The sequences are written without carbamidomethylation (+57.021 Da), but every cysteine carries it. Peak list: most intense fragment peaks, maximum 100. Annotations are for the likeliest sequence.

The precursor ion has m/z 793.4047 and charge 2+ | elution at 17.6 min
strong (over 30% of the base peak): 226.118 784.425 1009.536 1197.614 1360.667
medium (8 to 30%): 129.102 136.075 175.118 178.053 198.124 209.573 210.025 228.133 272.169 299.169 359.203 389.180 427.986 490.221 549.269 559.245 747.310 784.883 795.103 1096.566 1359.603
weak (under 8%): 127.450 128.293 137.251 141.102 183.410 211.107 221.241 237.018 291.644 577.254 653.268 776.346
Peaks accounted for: 175.118 = y1 +R; 272.169 = y2 +P; 359.203 = y3 +S; 784.425 = y8; 1009.536 = y10 +PQ; 1096.566 = y11 +S; 1197.614 = y12 +T; 1360.667 = y13 +Y; 226.118 = b2 +PQ; 389.180 = b3 +Y; 490.221 = b4 +T; 577.254 = b5 +S; 559.245 = b5-H2O; 198.124 = a2; 549.269 = a5; 784.883 = precursor-NH3 2+; 136.075 = Y immonium
Top candidate: PQYTSPQPGSALSPR
Match probability: 99%
Competing matches: none in contention
Calculated mass: 1584.7896 Da
Error: +3.3 ppm
Matched intensity: 69%
Bonds covered: 8 of 14

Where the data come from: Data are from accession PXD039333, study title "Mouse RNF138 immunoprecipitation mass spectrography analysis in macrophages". Conditions of this sample: organism: Mus musculus; strain: RAW264.7; material: macrophage cells; extract: co-immunoprecipitate, in-gel tryptic digest. Protein digestion was performed with trypsin. Acquisition details: instrument Q Exactive HF, fragmentation HCD.